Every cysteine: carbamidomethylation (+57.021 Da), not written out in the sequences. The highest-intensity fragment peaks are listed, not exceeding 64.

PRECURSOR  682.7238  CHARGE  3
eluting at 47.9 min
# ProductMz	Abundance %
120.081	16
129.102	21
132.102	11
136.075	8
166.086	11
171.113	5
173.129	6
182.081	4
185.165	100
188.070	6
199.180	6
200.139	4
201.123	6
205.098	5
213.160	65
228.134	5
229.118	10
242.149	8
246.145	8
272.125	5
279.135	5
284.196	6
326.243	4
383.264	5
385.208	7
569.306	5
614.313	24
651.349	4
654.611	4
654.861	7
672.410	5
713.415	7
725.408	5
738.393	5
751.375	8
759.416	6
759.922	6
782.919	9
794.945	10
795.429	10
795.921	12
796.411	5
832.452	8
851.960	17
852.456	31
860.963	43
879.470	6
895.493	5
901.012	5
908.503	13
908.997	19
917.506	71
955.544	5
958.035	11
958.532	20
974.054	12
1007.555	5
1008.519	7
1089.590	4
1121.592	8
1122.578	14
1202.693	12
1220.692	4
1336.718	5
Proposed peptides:
1) VLLGVDLSKIEKHPEAANL (prob. 99%)
Mods: none
Calculated monoisotopic mass: 2045.1521 Da
Precursor error: -1.2 ppm
Bonds covered: 14 of 18
Species: Homo sapiens
Fragment matches:
132.102,y1 +L
246.145,y2 +N
614.313,y6
751.375,y7 +H
879.470,y8 +K
1008.519,y9 +E
1121.592,y10 +I
1336.718,y12 +SK
725.408,y13++ +L
782.919,y14++ +D
832.452,y15++ +V
860.963,y16++ +G
917.506,y17++ +L
974.054,y18++ +L
213.160,b2 +VL
326.243,b3 +L
383.264,b4 +G
901.012,b17++
958.035,b18++ +N
228.134,y2-H2O
229.118,y2-NH3
851.960,y16-H2O++
852.456,y16-NH3++
908.503,y17-H2O++
908.997,y17-NH3++
185.165,a2
171.113,internal LG
173.129,internal LS-CO
201.123,internal LS
272.125,internal GVD
284.196,internal LLG
385.208,internal LGVD
958.532,b18++ isotope

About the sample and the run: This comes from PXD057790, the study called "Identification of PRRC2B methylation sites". Material from Homo sapiens was analysed. Sample conditions: strain: HEK 293T; extract: chymotrypsin digest. Peptides were generated by digestion with chymotrypsin. Acquisition: HCD on Q Exactive.